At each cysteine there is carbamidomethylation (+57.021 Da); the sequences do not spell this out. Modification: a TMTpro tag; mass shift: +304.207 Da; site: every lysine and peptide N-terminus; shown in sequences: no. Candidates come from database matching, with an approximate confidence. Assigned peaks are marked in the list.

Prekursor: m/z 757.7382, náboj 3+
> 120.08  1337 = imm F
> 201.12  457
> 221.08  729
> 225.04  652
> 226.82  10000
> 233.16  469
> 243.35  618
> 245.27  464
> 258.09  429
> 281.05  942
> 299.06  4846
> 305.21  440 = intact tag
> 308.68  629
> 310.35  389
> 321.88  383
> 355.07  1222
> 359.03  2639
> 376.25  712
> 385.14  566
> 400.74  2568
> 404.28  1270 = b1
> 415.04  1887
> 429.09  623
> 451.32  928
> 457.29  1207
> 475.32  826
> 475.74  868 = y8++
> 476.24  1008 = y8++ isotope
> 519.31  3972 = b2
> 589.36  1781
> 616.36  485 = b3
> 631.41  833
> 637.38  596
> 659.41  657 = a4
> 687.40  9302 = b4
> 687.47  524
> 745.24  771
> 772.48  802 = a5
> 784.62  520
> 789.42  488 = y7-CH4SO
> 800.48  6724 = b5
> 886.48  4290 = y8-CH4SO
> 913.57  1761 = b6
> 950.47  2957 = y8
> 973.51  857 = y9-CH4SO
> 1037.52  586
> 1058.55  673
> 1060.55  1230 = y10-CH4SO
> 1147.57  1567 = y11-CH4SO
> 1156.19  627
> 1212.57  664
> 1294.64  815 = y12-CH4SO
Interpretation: VDPAILFSSSPGEM(ox)FVVR
Estimated confidence: 90%
PTMs: oxidation on M14 | Chemical formula: C97[13C]7H164N22[15N]2O30S | Theoretical neutral mass: 2270.1941 Da | Precursor mass error: -0.6 ppm | Share of listed intensity explained: 49% | Bonds covered: 7 of 17 | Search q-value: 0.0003 | From protein: Carbonic anhydrase (cah, Q6MKW8) | Protein's organism: Bdellovibrio bacteriovorus

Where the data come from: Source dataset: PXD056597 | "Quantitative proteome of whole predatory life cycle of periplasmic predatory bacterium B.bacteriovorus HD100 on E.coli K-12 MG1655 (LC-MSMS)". The sample is from Bdellovibrio bacteriovorus HD100. Experimental condition: strain: HD100 and K-12 MG1655; material: cell pellet; genotype: wild type; medium: Ca/HEPES buffer. Cleaved with trypsin. Spectra from Orbitrap Fusion Lumos.